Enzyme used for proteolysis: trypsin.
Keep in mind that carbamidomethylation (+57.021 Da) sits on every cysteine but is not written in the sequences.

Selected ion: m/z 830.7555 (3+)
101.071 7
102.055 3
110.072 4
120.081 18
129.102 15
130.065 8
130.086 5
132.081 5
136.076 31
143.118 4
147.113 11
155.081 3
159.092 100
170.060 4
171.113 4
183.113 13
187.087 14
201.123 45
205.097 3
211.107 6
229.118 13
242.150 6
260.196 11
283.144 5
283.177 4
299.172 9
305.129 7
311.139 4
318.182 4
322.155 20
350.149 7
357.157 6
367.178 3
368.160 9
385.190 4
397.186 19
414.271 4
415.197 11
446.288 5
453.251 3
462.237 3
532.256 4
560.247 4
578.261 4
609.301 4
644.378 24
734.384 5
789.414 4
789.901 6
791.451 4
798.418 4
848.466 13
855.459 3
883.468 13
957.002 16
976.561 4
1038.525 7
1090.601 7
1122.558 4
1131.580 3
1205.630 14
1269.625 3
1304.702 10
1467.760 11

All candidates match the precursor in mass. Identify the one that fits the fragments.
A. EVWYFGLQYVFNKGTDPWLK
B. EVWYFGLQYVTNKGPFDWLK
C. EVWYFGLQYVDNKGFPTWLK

EVWYFGLQYVDNKGFPTWLK (C). b and y ion matches: 14 for A, 14 for B and 19 for C.

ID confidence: confident
Peak assignments:
101.071 Q immonium
102.055 a1
120.081 F immonium
129.102 y1-H2O
130.086 y1-NH3
136.076 Y immonium
143.118 internal-GL-CO
147.113 y1
159.092 W immonium
171.113 internal-GL
201.123 a2
205.097 internal-FG
211.107 b2-H2O
229.118 b2
242.150 internal-LQ
260.196 y2
283.144 internal-YF-CO
299.172 internal-GLQ
311.139 internal-YF
318.182 internal-FGL
322.155 internal-WY-CO
350.149 internal-WY
367.178 internal-PTW-H2O
368.160 internal-YFG
385.190 internal-PTW
397.186 b3-H2O
415.197 b3
462.237 internal-GLQY
532.256 internal-FPTW
560.247 b4-H2O
578.261 b4
644.378 y5
734.384 y12²⁺
789.414 y13-H2O²⁺
789.901 y13-NH3²⁺
791.451 y6
798.418 y13²⁺
848.466 y7
883.468 y15²⁺
957.002 y16²⁺
976.561 y8
1038.525 y17²⁺
1090.601 y9
1122.558 y18-H2O²⁺
1131.580 y18²⁺
1205.630 y10
1304.702 y11
1467.760 y12